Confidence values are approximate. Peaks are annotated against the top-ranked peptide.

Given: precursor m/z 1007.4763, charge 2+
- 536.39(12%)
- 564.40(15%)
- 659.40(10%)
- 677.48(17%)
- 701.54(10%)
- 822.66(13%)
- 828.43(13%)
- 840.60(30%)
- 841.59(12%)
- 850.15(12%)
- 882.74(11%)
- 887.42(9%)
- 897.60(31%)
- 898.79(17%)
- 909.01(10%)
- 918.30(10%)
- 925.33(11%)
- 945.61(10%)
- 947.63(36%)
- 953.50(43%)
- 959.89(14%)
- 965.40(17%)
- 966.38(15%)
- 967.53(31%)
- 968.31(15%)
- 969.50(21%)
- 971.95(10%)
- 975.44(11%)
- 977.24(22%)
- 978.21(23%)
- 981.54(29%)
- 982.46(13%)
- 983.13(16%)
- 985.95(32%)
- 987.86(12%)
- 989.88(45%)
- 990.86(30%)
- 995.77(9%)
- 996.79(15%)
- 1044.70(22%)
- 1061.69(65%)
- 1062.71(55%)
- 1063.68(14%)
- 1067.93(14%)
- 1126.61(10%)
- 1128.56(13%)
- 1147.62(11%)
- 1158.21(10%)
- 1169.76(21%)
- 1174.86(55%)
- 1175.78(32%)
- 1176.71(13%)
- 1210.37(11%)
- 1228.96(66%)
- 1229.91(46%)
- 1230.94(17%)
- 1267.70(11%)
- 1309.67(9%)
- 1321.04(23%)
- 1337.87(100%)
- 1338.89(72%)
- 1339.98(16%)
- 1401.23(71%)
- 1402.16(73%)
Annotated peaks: a5 (536.39), b5 (564.40), b6-18 (659.40), b6 (677.48), b7 (840.60), b7 13C (841.59), y8 (947.63), b8 (953.50), y9 (1061.69), y9 13C (1062.71), y10 (1174.86), y10 13C (1175.78), y11 (1337.87), y11 13C (1338.89)
Potential peptides:
#1 IDGDYIYINTQQQAEDK [90%]
Chemical formula: C87H132N22O33 | Theoretical neutral mass: 2012.9327 Da | Intensity explained: 35% | Bond coverage: 5 of 16 | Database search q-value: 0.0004 | Species: Selaginella moellendorffii | Measured neutral mass: 2012.938 Da | Order not fixed by the main ion series: I1-Y5, T10-K17

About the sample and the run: Sample origin: Selaginella moellendorffii. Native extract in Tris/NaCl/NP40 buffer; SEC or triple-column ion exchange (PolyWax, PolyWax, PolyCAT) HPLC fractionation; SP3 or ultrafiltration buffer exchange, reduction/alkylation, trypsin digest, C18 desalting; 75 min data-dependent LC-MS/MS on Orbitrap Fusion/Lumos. Cleaved with trypsin. MS used: Orbitrap Fusion Lumos. MS2 resolution: low (0.5 m/z tolerance).